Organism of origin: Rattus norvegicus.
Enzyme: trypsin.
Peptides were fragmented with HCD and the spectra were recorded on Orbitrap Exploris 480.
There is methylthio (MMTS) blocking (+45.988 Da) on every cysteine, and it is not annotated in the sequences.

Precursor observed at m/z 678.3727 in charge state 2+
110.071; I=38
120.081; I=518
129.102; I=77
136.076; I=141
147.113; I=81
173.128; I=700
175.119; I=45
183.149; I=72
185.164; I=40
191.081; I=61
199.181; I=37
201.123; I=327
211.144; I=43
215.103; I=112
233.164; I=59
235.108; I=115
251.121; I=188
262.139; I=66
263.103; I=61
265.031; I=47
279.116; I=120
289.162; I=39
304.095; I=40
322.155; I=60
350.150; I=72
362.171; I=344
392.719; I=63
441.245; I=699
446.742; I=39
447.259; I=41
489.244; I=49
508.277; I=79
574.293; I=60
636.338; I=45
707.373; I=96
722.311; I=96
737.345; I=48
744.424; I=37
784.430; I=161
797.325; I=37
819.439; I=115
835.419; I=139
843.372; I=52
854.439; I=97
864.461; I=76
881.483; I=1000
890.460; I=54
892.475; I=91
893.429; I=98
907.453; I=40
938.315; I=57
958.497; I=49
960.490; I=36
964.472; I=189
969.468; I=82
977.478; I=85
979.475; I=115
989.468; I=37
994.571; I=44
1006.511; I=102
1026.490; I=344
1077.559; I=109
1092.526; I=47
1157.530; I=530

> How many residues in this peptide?
Peptide length = 12 residues.

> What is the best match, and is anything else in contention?
VDFLPPIGVENR
Probability: 99%
Close rivals: -

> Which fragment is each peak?
F immonium: 120.081
y1: 175.119
b2: 215.103
y2: 289.162
b3: 362.171
y7^2: 392.719
y8^2: 441.245
y5: 574.293
y7: 784.430
y8-NH3: 864.461
y8: 881.483
y9: 994.571
Apparently also in the isolation window: TVMGDFAQFVDK (2+), giving y1 147.113, b2 201.123, y2 262.139, y4 508.277, y5 636.338, y6 707.373, y7 854.439, y8 969.468, y9 1026.490, y10 1157.530